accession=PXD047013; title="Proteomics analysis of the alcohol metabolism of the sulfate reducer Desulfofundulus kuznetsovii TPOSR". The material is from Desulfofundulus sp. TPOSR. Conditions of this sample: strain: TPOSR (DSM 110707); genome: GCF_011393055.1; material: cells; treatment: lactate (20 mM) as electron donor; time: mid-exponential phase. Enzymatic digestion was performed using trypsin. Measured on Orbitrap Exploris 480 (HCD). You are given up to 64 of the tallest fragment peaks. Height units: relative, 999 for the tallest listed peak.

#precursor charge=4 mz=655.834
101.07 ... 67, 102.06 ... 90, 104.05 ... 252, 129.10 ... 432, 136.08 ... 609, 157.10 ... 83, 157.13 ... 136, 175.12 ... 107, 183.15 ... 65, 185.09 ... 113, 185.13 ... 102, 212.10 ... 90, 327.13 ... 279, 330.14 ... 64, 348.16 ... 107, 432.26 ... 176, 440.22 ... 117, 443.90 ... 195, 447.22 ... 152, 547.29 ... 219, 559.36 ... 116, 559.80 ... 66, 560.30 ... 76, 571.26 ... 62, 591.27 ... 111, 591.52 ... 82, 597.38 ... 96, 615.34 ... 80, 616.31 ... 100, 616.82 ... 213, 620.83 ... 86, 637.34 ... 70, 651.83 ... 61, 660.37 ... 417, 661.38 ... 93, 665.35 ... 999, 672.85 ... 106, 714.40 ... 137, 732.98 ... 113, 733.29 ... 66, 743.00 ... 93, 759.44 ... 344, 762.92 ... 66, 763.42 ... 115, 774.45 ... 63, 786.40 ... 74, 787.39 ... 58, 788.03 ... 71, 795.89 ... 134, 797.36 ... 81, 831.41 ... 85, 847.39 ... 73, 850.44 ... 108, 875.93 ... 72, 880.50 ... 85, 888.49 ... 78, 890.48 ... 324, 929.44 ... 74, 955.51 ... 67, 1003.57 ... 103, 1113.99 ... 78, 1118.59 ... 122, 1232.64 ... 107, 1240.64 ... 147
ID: GGKSMEEKLAAEIMDAANNTGGAVKK - 0.90
Modifications: none | Calculated mass: 2619.2996 Da | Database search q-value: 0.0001 | Protein match: Small ribosomal subunit protein uS7 (rpsG, A0A1M6LYQ8) | Protein positions: 112-137 | Neutral mass: 2619.307 Da | Stretches of unproven order: G1-K8, L9-E12, M14-D15, N19-T20, G21-K26
Assigned peaks: 102.06 = imm(E); 104.05 = imm(M); 129.10 = y1-H2O; 559.36 = y6; 616.31 = b12++; 672.85 = b13++; 774.45 = y8; 786.40 = y16-H2O++; 795.89 = b15++; 831.41 = b16++; 847.39 = b8; 888.49 = y9